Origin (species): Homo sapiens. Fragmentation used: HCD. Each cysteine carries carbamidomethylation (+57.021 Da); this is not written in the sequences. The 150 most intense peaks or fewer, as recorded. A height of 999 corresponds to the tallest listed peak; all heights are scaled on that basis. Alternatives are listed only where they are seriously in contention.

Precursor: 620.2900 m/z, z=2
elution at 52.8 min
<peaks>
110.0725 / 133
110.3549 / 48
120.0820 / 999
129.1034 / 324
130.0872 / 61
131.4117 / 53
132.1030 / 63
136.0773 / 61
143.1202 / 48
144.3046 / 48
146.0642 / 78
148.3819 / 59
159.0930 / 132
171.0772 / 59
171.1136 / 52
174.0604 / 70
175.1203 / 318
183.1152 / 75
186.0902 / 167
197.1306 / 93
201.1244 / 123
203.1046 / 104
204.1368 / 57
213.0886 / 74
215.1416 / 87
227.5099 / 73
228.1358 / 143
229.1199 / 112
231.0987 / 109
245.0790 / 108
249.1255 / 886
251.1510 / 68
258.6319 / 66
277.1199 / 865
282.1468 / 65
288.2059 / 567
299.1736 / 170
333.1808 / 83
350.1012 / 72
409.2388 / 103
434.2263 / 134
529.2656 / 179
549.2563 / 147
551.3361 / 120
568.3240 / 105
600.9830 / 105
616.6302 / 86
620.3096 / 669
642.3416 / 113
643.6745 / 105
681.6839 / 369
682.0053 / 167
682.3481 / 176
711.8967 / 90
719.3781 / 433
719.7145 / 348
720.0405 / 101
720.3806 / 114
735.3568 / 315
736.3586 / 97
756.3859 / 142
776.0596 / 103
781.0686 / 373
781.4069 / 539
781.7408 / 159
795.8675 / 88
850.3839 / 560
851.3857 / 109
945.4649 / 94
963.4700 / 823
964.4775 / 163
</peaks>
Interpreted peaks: 120.0820 immonium F, 249.1255 a2, 277.1199 b2, 963.4700 y9, 850.3839 y8, 129.1034 y1-H2O, 735.3568 y7, 964.4775 y9 13C, 549.2563 y5, 434.2263 y4, 851.3857 y8 13C, 736.3586 y7 13C, 945.4649 y9-H2O, 333.1808 y3, 130.0872 y1-NH3, 204.1368 y2
Interpretation: FEIDSVDTEGK
Conf.: strong
Modified residues: none
Chemical formula: C53H82N12O22
Precursor mass error: -1.0 ppm
Cleavages seen: 7 of 10
From protein: BAG family molecular chaperone regulator 5 (BAG5, Q9UL15)
Position in protein: 51-61
Species: Homo sapiens
Residues the ladder does not order: F1-E2, S5-V6, G10-K11